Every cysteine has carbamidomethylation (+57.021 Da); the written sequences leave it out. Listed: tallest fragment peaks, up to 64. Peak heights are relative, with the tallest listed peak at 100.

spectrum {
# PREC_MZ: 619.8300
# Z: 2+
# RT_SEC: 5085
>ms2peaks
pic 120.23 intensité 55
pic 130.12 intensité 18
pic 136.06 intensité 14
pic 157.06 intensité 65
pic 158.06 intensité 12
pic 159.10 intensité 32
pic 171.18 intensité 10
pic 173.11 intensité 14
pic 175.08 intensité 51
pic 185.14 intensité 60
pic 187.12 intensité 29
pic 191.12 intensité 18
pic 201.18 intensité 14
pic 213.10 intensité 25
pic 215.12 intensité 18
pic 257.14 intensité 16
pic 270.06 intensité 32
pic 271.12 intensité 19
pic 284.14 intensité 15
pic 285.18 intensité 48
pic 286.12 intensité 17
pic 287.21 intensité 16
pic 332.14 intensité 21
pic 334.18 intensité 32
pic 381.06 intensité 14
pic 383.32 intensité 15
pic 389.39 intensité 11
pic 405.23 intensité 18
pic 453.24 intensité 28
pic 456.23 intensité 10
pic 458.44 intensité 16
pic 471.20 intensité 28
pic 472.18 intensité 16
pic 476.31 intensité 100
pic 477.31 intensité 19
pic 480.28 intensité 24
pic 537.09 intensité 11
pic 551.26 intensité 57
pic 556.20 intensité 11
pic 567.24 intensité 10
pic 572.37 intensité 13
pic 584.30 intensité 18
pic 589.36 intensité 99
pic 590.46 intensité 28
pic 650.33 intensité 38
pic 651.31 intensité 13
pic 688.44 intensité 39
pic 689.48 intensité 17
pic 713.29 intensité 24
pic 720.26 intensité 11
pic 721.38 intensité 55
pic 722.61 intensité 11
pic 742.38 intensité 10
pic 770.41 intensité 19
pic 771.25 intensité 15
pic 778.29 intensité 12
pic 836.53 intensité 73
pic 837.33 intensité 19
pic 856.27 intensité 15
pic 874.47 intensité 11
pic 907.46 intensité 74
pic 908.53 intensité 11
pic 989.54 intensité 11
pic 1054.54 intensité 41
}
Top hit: ALFADAVATFGR
Certainty: firm, 99%
Intensity explained: 51%; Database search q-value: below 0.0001; Protein match: Short-chain dehydrogenase/reductase SDR (MSMEG_2019, A0QTZ4); Taxon: Mycolicibacterium smegmatis; Observed mass: 1237.645 Da
Marked peaks:
  120.23 imm. F
  157.06 a2 or y1-H2O
  175.08 y1
  185.14 b2
  215.12 y2-NH3
  332.14 b3
  480.28 y4
  551.26 y5
  584.30 y11²⁺
  589.36 b6
  590.46 b6+i
  650.33 y6
  651.31 y6+i
  688.44 b7
  689.48 b7+i
  721.38 y7
  836.53 y8
  907.46 y9
  908.53 y9+i
  989.54 b10-H2O
  1054.54 y10

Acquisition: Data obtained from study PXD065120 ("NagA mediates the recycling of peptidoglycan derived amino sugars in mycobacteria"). The analysed material came from Mycolicibacterium smegmatis. Proteolytic enzyme: trypsin. The instrument used was Orbitrap Fusion. Fragment masses are of low resolution, good to about 0.5 m/z.